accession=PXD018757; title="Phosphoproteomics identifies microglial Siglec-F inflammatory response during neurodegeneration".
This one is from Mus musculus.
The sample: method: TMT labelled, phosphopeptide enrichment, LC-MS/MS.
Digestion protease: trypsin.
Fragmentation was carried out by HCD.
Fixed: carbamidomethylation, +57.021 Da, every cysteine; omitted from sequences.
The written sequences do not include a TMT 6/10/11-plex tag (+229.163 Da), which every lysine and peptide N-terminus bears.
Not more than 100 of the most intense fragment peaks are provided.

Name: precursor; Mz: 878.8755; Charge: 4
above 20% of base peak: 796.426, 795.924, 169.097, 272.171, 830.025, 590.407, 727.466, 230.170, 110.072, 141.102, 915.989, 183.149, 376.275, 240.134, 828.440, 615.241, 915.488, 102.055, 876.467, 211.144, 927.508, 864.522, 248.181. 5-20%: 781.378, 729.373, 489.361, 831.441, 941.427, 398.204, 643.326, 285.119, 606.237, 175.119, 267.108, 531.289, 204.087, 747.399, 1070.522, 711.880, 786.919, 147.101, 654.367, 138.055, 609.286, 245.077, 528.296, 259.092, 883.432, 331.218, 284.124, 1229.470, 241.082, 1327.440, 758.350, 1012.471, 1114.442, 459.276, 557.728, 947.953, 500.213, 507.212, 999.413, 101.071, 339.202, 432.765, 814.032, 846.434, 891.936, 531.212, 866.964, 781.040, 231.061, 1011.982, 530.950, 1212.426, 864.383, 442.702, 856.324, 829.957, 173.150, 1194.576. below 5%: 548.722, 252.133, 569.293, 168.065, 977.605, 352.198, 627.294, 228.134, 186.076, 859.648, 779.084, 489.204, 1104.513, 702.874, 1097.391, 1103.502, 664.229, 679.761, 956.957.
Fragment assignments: 101.071 = Imm-Q; 102.055 = Imm-E; 110.072 = Imm-H; 230.170 = tag ion; 240.134 = internal PAA; 284.124 = internal PAD; 331.218 = b_1; 352.198 = internal HTL; 376.275 = y_1; 432.765 = y_5++; 459.276 = b_2; 489.361 = y_2; 528.296 = b_3-H3PO4; 530.950 = y_12+++; 531.289 = y_12+++ isotope; 590.407 = y_3; 643.326 = b_4-H3PO4; 654.367 = y_9++; 702.874 = y_10-H2O++; 711.880 = y_10++; 727.466 = y_4; 747.399 = y_11++; 758.350 = b_5-H3PO4; 786.919 = y_12-H2O++; 795.924 = y_12++; 796.426 = y_12++ isotope; 831.441 = y_13++; 856.324 = b_5; 864.522 = y_5; 866.964 = y_14++; 915.488 = y_15++; 915.989 = y_15++ isotope; 977.605 = y_6; 1097.391 = b_8-H3PO4; 1212.426 = b_9-H3PO4; 1327.440 = b_10-H3PO4
Candidate: TQS(+79.97)DDS(+79.97)GDDDEEPAAPADNSELHHTLK
Match confidence: 99%
Close rivals: -
Modified residues: phosphorylation on S3 and phosphorylation on S6
Monoisotopic mass: 3511.4707 Da
Matched intensity: 46%
Cleavages seen: 16 of 26
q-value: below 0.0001
Protein: Oxysterol-binding protein 2 (Osbp2, Q5QNQ6)
Residues: 279-305
Stretches of unproven order: S3-D5, S6-E12, N19-E21